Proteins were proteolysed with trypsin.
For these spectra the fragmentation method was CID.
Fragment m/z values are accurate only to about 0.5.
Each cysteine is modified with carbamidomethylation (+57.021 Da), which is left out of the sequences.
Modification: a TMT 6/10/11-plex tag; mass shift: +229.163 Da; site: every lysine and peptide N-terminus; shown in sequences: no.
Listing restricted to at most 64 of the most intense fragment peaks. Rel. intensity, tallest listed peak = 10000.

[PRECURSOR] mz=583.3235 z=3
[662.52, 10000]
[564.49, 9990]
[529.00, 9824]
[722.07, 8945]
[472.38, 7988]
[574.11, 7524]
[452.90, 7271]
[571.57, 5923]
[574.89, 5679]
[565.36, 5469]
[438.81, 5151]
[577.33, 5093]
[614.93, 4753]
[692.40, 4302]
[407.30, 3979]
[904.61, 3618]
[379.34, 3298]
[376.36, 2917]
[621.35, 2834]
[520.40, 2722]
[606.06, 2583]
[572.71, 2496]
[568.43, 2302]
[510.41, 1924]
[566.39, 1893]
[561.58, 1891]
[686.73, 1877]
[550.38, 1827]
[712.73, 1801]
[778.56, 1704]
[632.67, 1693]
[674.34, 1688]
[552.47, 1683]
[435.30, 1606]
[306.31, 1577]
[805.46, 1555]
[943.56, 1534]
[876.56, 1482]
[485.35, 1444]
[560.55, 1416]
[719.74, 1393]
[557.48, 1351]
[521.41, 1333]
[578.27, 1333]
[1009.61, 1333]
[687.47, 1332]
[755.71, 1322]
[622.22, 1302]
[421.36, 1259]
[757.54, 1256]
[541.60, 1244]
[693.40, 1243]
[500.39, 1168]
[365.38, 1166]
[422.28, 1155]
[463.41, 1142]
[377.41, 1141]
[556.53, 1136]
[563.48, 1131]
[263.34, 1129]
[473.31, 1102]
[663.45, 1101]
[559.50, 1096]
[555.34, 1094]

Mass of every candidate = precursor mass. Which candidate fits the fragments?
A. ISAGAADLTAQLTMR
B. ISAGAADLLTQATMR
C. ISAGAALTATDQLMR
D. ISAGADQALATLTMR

ISAGADQALATLTMR, listed as D. A count of matched b and y ions gives 5 for A, 4 for B, 3 for C and 10 for D.

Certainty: near certain
Annotation:
306.31 → y2
407.30 → y3
520.40 → y4
621.35 → y5
692.40 → y6
805.46 → y7
876.56 → y8
438.81 → y8^2
560.55 → y10^2
943.56 → b8
472.38 → b8^2
529.00 → b9^2
564.49 → b10^2
614.93 → b11^2
722.07 → b13^2
606.06 → b11-18^2
662.52 → b12-18^2
577.33 → precursor-18^3
622.22 → y5 iso1
693.40 → y6 iso1